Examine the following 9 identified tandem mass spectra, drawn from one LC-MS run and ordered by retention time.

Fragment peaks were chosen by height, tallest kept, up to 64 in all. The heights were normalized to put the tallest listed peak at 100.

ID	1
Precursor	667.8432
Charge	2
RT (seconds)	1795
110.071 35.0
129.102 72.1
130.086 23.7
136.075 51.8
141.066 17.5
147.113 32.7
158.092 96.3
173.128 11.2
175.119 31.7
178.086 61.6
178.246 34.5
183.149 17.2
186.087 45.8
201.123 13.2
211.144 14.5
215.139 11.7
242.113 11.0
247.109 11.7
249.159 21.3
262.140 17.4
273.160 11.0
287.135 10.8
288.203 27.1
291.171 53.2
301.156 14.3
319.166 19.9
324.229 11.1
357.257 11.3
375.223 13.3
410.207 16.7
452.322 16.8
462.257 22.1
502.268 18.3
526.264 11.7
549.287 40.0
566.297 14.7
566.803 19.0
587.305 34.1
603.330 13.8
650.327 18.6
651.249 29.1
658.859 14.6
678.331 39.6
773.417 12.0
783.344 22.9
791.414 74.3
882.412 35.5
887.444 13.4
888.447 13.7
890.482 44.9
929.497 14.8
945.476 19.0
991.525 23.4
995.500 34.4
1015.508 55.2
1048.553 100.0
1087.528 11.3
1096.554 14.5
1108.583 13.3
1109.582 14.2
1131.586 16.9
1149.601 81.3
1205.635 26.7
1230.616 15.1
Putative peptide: NATGTVIESSLDK 99%
Elemental formula: C55H95N15O23
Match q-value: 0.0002
Order not shown by the fragments: N1-A2
Identified fragments: y(1)-18 at 129.102; y(1)-17 at 130.086; y(1) at 147.113; a(2) at 158.092; int. TV-28 at 173.128; b(2) at 186.087; int. TV at 201.123; y(2) at 262.140; b(3) at 287.135; y(3) at 375.223; y(4) at 462.257; b(6)-18 at 526.264; y(5) at 549.287; y(11)-18(2+) at 566.297; y(11)-18(2+) M+1 at 566.803; y(6) at 678.331; y(7) at 791.414; y(8) at 890.482; y(9) at 991.525; y(10) at 1048.553; y(11)-18 at 1131.586; y(11) at 1149.601

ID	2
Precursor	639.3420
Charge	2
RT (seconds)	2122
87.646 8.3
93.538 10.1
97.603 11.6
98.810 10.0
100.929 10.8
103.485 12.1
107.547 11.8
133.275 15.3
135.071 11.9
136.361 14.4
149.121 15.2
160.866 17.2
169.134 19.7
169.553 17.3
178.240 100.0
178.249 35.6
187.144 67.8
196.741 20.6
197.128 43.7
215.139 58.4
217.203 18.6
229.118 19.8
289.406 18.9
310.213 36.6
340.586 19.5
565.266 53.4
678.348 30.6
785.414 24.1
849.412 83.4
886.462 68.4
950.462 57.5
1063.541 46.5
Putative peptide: LTLTGNLGDVM[Oxidation]K 90%
Elemental formula: C54H96N14O19S
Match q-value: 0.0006
Order not shown by the fragments: L1-T2, G5-N6, G8-K12
Identified fragments: a(2) at 187.144; b(2)-18 at 197.128; b(2) at 215.139; b(3)-18 at 310.213; y(5) at 565.266; y(6) at 678.348; y(8)-64 at 785.414; y(8) at 849.412; y(9)-64 at 886.462; y(9) at 950.462; y(10) at 1063.541

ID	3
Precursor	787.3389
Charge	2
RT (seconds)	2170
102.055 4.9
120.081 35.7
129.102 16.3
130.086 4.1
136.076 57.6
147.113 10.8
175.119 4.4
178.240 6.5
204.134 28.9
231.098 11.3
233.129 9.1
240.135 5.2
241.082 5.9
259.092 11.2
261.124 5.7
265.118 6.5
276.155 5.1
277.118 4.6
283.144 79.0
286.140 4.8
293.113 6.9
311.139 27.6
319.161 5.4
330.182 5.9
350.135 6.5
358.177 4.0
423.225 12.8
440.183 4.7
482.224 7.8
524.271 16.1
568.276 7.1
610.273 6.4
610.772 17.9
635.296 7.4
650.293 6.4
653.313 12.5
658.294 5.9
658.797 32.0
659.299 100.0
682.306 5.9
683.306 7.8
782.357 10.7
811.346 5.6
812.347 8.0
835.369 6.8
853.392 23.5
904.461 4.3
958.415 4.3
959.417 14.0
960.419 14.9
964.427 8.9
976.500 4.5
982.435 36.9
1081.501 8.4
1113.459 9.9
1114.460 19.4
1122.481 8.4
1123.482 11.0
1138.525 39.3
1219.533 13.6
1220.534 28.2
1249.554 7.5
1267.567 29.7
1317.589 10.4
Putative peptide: EEPPYFEAEYDGK 99%
Elemental formula: C72H96N14O26
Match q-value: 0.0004
Order not shown by the fragments: P3-Y5, A8-E9
Identified fragments: a(1) at 102.055; F immonium at 120.081; y(1)-18 at 129.102; y(1)-17 at 130.086; Y immonium at 136.076; y(1) at 147.113; y(2) at 204.134; a(2) at 231.098; b(2)-18 at 241.082; b(2) at 259.092; y(3) at 319.161; int. PPY at 358.177; int. YFE at 440.183; y(4) at 482.224; y(11)(2+) at 658.294; y(6) at 682.306; y(7) at 811.346; y(8) at 958.415

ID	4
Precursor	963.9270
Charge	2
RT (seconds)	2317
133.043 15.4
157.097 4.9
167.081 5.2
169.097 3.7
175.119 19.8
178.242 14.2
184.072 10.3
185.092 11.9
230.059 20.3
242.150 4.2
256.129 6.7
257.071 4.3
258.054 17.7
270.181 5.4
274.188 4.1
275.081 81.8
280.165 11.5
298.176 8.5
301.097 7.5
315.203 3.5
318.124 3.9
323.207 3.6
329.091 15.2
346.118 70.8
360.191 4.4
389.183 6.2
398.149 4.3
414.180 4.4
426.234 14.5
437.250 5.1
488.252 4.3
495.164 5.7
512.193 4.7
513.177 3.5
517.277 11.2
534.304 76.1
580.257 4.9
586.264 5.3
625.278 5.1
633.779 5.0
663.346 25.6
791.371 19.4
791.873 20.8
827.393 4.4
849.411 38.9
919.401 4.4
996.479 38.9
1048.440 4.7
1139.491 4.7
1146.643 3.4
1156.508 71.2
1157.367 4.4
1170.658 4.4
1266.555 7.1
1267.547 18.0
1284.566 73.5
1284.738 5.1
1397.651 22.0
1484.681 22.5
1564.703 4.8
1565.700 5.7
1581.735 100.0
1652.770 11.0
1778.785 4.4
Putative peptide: C[Carbamidomethyl]NAPSIQC[Carbamidomethyl]FGEEPYVR 99%
Elemental formula: C82H123N23O27S2
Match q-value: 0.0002
Order not shown by the fragments: C1-N2, G10-E11
Identified fragments: a(1) at 133.043; int. PS-28 at 157.097; int. PS-18 at 167.081; int. AP at 169.097; y(1) at 175.119; int. PS at 185.092; int. IQ at 242.150; int. APS at 256.129; b(2)-18 at 257.071; b(2)-17 at 258.054; y(2) at 274.188; b(2) at 275.081; int. PSI-18 at 280.165; int. PSI at 298.176; a(3) at 318.124; b(3)-17 at 329.091; b(3) at 346.118; int. PYV at 360.191; int. PSIQ at 426.234; y(3) at 437.250; b(5)-18 at 512.193; b(5)-17 at 513.177; y(4)-17 at 517.277; y(4) at 534.304; int. PSIQC[Carbamidomethyl] at 586.264; b(6)-18 at 625.278; y(10)-18(2+) at 633.779; y(5) at 663.346; y(13)(2+) at 791.371; y(13)(2+) M+1 at 791.873; y(7) at 849.411; y(8) at 996.479; y(9)-17 at 1139.491; y(9) at 1156.508; y(10)-18 at 1266.555; y(10)-17 at 1267.547; y(10) at 1284.566; y(11) at 1397.651; y(12) at 1484.681; y(13)-17 at 1564.703; y(13)-17 M+1 at 1565.700; y(13) at 1581.735; y(14) at 1652.770

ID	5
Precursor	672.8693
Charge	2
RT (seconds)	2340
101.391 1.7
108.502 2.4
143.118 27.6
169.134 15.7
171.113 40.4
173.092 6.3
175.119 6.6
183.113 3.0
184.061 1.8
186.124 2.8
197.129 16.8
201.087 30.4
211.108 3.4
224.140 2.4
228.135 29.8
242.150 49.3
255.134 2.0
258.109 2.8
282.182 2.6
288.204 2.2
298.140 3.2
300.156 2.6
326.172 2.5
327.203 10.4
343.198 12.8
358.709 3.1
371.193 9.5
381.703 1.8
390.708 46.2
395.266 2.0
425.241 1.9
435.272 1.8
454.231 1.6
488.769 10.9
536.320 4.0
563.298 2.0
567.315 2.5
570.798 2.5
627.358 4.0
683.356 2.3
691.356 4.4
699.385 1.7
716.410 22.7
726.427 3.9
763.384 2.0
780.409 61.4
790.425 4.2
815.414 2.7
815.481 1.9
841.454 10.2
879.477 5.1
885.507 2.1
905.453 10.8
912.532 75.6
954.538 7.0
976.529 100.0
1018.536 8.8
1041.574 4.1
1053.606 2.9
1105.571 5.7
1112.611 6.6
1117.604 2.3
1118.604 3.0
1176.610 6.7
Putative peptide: LNVLDVQM[Oxidation]QIR 90%
Elemental formula: C57H101N17O18S
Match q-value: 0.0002
Order not shown by the fragments: L1-N2, M8-Q9
Identified fragments: y(1) at 175.119; b(2)-17 at 211.108; b(2) at 228.135; y(2) at 288.204; b(3) at 327.203; y(4) at 563.298; y(5)-64 at 627.358; y(5) at 691.356; y(6)-64 at 726.427; y(6) at 790.425; y(7)-64 at 841.454; y(7) at 905.453; y(8)-64 at 954.538; y(8) at 1018.536; y(9)-64 at 1053.606; y(9) at 1117.604; y(9) M+1 at 1118.604
Looks chimeric with: GIAEPVPM[Oxidation]TFIR, 2+, precursor 673.86. Ions: b(2) at 171.113; b(3) at 242.150; b(4) at 371.193; y(3) at 435.272; y(4) at 536.320; b(6) at 567.315; y(5) at 683.356; y(6) at 780.409; y(7) at 879.477; y(8) at 976.529; y(9) at 1105.571; y(10) at 1176.610

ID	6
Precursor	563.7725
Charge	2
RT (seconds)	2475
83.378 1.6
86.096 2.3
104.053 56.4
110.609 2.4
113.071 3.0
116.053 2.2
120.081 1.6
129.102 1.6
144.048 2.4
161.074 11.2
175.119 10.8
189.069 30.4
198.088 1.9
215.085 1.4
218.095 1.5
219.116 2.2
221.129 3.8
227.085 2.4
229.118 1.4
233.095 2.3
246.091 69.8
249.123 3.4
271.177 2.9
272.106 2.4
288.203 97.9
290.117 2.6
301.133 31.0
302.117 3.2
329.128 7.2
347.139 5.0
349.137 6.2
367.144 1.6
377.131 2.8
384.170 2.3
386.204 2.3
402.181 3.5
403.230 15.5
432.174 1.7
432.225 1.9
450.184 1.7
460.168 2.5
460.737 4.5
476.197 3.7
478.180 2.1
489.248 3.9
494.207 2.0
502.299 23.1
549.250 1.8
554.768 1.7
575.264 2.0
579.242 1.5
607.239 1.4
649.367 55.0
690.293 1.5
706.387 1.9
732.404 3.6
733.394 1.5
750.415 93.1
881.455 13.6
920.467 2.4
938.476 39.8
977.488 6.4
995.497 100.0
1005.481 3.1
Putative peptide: MGGMTFVDLR 99%
Elemental formula: C48H79N13O14S2
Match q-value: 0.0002
Order not shown by the fragments: none
Identified fragments: L/I immonium at 86.096; M immonium at 104.053; F immonium at 120.081; a(2) at 161.074; y(1) at 175.119; b(2) at 189.069; int. MT-18 at 215.085; a(3) at 218.095; int. TF-28 at 221.129; int. DL at 229.118; int. MT at 233.095; b(3) at 246.091; int. TF at 249.123; y(2)-17 at 271.177; int. GMT-18 at 272.106; y(2) at 288.203; int. GMT at 290.117; int. GGMT at 347.139; a(4) at 349.137; b(4) at 377.131; y(3)-17 at 386.204; y(3) at 403.230; y(7)-18(2+) at 432.225; a(5) at 450.184; b(5)-18 at 460.168; y(8)-18(2+) at 460.737; b(5) at 478.180; y(9)-18(2+) at 489.248; y(4) at 502.299; p-18(2+) at 554.768; b(6)-18 at 607.239; y(5) at 649.367; y(6)-18 at 732.404; y(6)-17 at 733.394; y(6) at 750.415; y(7) at 881.455; y(8)-18 at 920.467; y(8) at 938.476; y(9)-18 at 977.488; y(9) at 995.497

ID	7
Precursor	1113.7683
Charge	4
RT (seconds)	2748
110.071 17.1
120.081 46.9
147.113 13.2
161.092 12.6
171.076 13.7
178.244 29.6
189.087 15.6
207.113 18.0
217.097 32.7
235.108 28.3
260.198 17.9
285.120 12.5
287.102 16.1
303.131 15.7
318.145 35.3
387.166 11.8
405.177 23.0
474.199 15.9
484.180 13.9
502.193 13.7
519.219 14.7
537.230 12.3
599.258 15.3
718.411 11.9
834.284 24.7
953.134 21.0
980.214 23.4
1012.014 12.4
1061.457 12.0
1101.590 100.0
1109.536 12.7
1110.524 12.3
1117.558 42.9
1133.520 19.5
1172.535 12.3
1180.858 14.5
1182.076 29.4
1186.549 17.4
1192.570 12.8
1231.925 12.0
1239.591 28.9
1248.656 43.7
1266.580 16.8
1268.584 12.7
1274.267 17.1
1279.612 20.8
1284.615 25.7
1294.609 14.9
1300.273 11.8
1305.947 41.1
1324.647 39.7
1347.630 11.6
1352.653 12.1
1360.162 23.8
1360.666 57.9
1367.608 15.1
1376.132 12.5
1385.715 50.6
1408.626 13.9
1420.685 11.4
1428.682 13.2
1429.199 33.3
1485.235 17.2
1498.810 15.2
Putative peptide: FSTSNPEDM[Oxidation]TEDILHAVADEPNLC[Carbamidomethyl]NHIHFPAQSGSNTVLK 90%
Elemental formula: C190H291N53O67S2
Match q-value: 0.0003
Order not shown by the fragments: F1-S2, T3-N5, P6-T10, E11-I13, V17-A18, P21-N22, L23-H26, P30-S33, G34-V38
Identified fragments: H immonium at 110.071; F immonium at 120.081; y(1) at 147.113; int. ST-28 at 161.092; int. ST-18 at 171.076; int. ST at 189.087; a(2) at 207.113; b(2)-18 at 217.097; b(2) at 235.108; y(2) at 260.198; int. TSN-18 at 285.120; int. TSN at 303.131; b(3)-18 at 318.145; b(4)-18 at 405.177; b(5)-18 at 519.219; b(5) at 537.230; int. PNLC[Carbamidomethyl]N at 599.258; y(7) at 718.411; y(18)(2+) at 1012.014; y(11) at 1101.590; y(30)(3+) at 1109.536; y(20)(2+) at 1117.558; y(21)(2+) at 1182.076; y(22)(2+) at 1239.591; y(12) at 1248.656; y(35)(3+) at 1305.947; y(24)(2+) at 1324.647; y(25)(2+) at 1360.162; y(25)(2+) M+1 at 1360.666; y(13) at 1385.715; y(26)(2+) at 1428.682; y(27)(2+) at 1485.235; y(14) at 1498.810

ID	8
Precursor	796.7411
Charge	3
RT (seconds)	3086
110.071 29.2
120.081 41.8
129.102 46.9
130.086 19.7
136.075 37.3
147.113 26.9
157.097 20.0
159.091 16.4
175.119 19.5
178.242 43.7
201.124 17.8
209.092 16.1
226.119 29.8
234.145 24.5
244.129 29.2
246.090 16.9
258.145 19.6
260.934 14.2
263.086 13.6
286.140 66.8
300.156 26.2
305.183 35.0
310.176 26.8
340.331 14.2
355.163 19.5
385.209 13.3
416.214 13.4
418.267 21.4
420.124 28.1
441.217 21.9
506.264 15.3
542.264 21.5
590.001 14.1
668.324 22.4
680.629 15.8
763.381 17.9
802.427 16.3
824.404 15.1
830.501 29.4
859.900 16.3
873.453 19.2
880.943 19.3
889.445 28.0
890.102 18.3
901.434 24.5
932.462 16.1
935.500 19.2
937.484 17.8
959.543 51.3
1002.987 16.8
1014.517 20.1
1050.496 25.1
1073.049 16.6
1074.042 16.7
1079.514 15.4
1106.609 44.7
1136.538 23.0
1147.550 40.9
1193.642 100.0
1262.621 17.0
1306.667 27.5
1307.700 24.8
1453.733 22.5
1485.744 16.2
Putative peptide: DKAEAIIGHFGLGFYSAFMVSK 99%
Elemental formula: C112H166N26O30S
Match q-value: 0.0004
Order not shown by the fragments: D1-K2, A3-A5, G8-H9, G11-L12, Y15-A17, F18-V20
Identified fragments: H immonium at 110.071; F immonium at 120.081; y(1)-18 at 129.102; y(1)-17 at 130.086; Y immonium at 136.075; y(1) at 147.113; b(2)-18 at 226.119; y(2) at 234.145; b(2) at 244.129; int. AEAI at 385.209; y(15)(2+) at 824.404; y(16)(2+) at 880.943; b(17)(2+) at 889.445; y(8) at 932.462; b(9) at 935.500; y(17)(2+) at 937.484; y(20)(2+) at 1073.049; y(9) at 1079.514; y(10) at 1136.538; y(12) at 1306.667; y(13) at 1453.733

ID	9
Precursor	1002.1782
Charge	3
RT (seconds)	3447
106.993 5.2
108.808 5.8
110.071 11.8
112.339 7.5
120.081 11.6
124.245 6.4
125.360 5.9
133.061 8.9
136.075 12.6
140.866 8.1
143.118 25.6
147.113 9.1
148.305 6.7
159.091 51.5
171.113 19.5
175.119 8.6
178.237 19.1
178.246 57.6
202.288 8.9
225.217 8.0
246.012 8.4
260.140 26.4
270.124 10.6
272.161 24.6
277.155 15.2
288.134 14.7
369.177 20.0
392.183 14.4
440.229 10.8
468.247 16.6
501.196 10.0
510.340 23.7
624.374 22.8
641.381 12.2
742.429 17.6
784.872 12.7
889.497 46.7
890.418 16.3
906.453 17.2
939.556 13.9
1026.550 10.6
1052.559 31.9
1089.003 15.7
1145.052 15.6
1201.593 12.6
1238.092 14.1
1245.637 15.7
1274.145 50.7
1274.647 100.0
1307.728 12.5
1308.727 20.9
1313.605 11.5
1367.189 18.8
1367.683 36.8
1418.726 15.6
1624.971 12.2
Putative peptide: GLTWGGSFFRPEATGFGALYFTMHLLK 90%
Elemental formula: C144H206N34O35S
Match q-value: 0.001
Order not shown by the fragments: G1-L2, G6-F9, R10-L19, H24-L26
Identified fragments: H immonium at 110.071; F immonium at 120.081; Y immonium at 136.075; a(2) at 143.118; y(1) at 147.113; W immonium at 159.091; b(2) at 171.113; b(3) at 272.161; b(4)-18 at 440.229; y(4) at 510.340; y(5) at 641.381; y(6) at 742.429; y(7) at 889.497; y(18)(2+) at 1026.550; y(8) at 1052.559; y(22)(2+) at 1245.637; y(23)(2+) at 1274.145; y(23)(2+) M+1 at 1274.647; y(24)(2+) at 1367.189; y(24)(2+) M+1 at 1367.683

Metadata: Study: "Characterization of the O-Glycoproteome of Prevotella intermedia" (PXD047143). The sample analysed here came from Prevotella intermedia ATCC 25611 = DSM 20706. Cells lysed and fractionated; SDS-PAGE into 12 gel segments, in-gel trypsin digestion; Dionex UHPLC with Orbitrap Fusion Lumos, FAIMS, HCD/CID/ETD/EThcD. Experimental condition: strain: ATCC 25611. The protein sample was treated with trypsin for digestion. Fragmentation by HCD; spectra measured on Orbitrap Fusion Lumos.